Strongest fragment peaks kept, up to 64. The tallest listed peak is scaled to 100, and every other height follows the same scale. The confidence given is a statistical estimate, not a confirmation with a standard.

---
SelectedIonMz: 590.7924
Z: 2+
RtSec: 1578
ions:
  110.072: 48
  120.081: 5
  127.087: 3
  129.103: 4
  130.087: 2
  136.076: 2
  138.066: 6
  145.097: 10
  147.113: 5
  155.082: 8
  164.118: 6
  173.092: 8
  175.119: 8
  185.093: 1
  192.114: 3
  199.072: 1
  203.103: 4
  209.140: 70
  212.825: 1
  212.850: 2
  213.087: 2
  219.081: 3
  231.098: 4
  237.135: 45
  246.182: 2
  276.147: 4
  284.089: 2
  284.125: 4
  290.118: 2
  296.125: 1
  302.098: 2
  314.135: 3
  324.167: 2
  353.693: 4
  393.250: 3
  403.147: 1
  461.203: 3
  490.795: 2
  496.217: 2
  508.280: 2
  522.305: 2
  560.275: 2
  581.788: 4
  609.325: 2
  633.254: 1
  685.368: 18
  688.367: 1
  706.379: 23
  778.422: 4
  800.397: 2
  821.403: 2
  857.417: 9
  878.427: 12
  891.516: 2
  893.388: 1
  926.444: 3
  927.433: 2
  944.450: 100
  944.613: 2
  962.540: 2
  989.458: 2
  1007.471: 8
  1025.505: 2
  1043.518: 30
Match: HVSGDYSFIR
Assignment confidence: firm
Competing matches: none found
PTMs: none
Molecular formula: C53H77N15O16
Precursor mass error: +2.5 ppm
Intensity explained: 67%
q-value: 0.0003
From protein: Angiotensin-converting enzyme (ace2, E7F9E5)
Measured neutral mass: 1179.570 Da
Peak annotations: 175.119 = y1 | 522.305 = y4 | 685.368 = y5 | 800.397 = y6 | 857.417 = y7 | 944.450 = y8 | 1043.518 = y9 | 237.135 = b2 | 324.167 = b3 | 496.217 = b5 | 893.388 = b8 | 926.444 = y8-18 | 1025.505 = y9-18 | 209.140 = a2 | 581.788 = precursor-18^2+ | 110.072 = Imm-H | 120.081 = Imm-F | 136.076 = Imm-Y

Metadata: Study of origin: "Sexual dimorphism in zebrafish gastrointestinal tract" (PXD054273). The origin of the sample is Danio rerio. Cleaved with trypsin. Tandem mass spectra were obtained on Q Exactive HF by means of HCD fragmentation.